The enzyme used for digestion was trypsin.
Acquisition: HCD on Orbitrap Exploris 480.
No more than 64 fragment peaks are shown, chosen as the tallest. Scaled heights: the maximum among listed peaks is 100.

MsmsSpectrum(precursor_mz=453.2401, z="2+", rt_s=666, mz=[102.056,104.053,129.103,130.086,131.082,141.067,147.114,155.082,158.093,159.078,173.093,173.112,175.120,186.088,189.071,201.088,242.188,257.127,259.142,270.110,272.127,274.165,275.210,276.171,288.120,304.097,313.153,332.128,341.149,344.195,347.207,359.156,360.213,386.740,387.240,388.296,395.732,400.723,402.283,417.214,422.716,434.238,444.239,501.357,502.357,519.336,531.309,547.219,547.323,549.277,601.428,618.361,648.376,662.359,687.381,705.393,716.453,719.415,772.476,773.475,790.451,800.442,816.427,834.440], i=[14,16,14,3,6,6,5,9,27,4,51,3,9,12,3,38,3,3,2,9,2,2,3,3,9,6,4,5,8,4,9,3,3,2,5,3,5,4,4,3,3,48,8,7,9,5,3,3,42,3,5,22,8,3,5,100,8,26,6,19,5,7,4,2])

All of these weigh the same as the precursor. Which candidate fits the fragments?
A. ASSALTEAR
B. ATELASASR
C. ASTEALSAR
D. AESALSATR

AESALSATR, labeled D.

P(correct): 99%
Labelled peaks:
ion	m/z
Imm-E	102.056
int. SA-CO	131.082
int. SA-H2O	141.067
y1-NH3	158.093
int. SA	159.078
a2	173.093
y1	175.120
b2	201.088
y2-NH3	259.142
b3-H2O	270.110
y5²⁺	274.165
y2	276.171
b3	288.120
b4-H2O	341.149
y7-H2O²⁺	344.195
y3	347.207
b4	359.156
y4-NH3	417.214
y4	434.238
precursor-H2O²⁺	444.239
y5	547.323
y6	618.361
y7-H2O	687.381
y7	705.393
y8-H2O	816.427
y8	834.440
Probable second peptide in the scan: NAAEMLKK (2+, m/z 452.75): y1 147.114, b2 186.088, b3 257.127, y2 275.210, y3 388.296, y4 519.336, y5 648.376, y6 719.415, y7 790.451